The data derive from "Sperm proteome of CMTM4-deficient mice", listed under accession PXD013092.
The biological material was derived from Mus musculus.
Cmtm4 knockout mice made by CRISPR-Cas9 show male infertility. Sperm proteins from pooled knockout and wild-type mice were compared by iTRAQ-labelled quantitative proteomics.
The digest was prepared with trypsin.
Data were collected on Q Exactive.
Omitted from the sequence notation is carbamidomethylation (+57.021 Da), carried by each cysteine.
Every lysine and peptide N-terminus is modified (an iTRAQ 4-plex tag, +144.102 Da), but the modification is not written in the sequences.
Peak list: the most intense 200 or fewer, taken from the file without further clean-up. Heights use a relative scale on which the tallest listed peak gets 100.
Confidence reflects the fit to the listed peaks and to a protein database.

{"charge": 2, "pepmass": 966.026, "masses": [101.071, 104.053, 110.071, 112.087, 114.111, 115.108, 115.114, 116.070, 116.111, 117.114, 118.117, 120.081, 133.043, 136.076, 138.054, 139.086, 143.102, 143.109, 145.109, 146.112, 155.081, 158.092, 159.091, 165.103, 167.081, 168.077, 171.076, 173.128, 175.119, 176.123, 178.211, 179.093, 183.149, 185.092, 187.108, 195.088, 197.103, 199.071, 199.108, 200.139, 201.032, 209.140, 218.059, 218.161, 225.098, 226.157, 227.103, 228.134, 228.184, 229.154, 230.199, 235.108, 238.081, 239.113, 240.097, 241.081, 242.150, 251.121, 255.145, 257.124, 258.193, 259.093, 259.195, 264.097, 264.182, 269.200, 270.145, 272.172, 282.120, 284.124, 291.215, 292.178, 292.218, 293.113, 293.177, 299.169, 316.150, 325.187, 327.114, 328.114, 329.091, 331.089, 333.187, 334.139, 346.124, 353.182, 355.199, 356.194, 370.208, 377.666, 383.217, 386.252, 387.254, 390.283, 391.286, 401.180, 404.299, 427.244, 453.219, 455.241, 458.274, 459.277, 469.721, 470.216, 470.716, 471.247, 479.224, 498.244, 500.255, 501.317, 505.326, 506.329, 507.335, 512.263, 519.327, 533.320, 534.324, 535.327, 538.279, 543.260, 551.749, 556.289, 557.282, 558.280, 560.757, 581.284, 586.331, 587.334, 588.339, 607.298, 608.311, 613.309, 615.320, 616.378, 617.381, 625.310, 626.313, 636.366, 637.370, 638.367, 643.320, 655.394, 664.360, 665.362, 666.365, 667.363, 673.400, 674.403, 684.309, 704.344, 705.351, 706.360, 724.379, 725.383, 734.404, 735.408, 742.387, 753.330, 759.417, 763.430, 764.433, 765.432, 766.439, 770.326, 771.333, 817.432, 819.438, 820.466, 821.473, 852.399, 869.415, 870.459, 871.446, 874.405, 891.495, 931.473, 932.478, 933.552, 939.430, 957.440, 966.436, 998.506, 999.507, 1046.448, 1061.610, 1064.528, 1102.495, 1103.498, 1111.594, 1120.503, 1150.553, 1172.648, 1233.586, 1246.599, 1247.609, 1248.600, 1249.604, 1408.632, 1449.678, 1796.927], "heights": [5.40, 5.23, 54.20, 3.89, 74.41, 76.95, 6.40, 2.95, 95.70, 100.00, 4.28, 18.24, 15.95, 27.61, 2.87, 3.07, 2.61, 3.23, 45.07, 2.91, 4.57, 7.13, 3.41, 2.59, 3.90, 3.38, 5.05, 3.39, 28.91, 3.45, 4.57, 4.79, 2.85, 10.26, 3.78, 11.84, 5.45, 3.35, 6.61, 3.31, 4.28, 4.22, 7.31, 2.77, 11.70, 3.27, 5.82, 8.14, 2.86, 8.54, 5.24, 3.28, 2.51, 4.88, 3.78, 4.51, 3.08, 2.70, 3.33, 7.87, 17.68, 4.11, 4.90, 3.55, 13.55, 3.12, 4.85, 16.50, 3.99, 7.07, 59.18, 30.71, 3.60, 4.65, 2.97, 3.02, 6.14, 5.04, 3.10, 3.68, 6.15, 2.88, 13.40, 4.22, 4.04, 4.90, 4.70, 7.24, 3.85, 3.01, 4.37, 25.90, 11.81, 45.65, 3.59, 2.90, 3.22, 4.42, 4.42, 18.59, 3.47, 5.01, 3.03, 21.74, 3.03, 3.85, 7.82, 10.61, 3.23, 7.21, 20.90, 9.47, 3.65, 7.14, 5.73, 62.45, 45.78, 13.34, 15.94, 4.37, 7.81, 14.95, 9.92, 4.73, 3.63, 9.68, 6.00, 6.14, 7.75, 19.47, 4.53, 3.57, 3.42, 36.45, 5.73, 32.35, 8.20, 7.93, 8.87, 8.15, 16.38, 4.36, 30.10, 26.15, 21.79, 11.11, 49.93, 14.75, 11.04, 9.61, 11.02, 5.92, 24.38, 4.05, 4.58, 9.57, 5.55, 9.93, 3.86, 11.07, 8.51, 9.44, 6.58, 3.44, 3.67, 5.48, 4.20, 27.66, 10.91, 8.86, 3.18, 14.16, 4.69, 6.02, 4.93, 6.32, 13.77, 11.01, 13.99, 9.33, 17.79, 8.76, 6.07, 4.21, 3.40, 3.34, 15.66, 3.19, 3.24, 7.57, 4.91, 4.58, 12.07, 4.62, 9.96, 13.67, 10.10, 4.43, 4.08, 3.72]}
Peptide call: FYTSVQQIFGPEVK (very strong, 99%)
Modifications: only the fixed ones
Formula: C86[13C]6H139N19[15N]2O24
Calculated monoisotopic mass: 1930.0444 Da
Share of listed intensity explained: 44%
Source protein: WD repeat-containing protein 64 (Wdr64, Q9D565)
Order taken from the database: none
Explained peaks: 291.215 y1, 390.283 y2, 519.327 y3, 616.378 y4, 673.400 y5, 820.466 y6, 933.552 y7, 1061.610 y8, 292.178 b1, 455.241 b2, 556.289 b3, 643.320 b4, 742.387 b5, 998.506 b7, 1111.594 b8, 501.317 y3-H2O, 655.394 y5-H2O, 458.274 y7-H2O++, 1172.648 y9-NH3, 586.331 y9-H2O++, 538.279 b3-H2O, 625.310 b4-H2O, 724.379 b5-H2O, 264.182 a1, 427.244 a2, 284.124 int. GPE, 356.194 int. VQQ, 370.208 int. QQI, 101.071 Imm-Q, 120.081 Imm-F, 136.076 Imm-Y, 145.109 tag ion, 114.111 reporter, 115.108 reporter, 115.114 reporter, 116.111 reporter, 117.114 reporter, 118.117 reporter isotope, 146.112 tag ion isotope, 292.218 y1 isotope, 391.286 y2 isotope, 617.381 y4 isotope, 626.313 b4-H2O isotope, 674.403 y5 isotope, 725.383 b5-H2O isotope, 821.473 y6 isotope, 999.507 b7 isotope